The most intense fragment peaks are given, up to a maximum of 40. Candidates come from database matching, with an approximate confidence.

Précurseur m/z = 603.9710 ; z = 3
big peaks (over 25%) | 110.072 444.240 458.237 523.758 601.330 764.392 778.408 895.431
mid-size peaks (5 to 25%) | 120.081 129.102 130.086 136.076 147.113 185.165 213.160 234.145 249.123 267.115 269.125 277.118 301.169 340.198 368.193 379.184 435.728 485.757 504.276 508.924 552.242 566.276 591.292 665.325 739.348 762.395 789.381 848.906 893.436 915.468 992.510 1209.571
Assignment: LGDHELLHMYPGNVSK (almost certain, 99%)
Modifications: none
Elemental formula: C80H124N22O24S
Calculated monoisotopic mass: 1808.8880 Da
Precursor error: +1.8 ppm
Bonds covered: 12 of 15
Protein's organism: Homo sapiens
Precursor neutral mass: 1808.891 Da
Annotation: 601.330 (y6+) | 458.237 (b8++) | 764.392 (y7+) | 110.072 (immonium H) | 523.758 (b9++) | 778.408 (b7+) | 895.431 (y8+) | 739.348 (b13++) | 234.145 (y2+) | 269.125 (int PGN) | 665.325 (b6+) | 129.102 (y1-H2O+) | 368.193 (int PGNV) | 566.276 (y15+++) | 147.113 (y1+) | 1209.571 (b10+) | 915.468 (b8+) | 848.906 (y15++) | 130.086 (y1-NH3+) | 301.169 (y6++) | 136.076 (immonium Y) | 504.276 (y5+) | 552.242 (b5+) | 508.924 (y13+++)

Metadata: Species: Homo sapiens. Fragment ions were generated by HCD.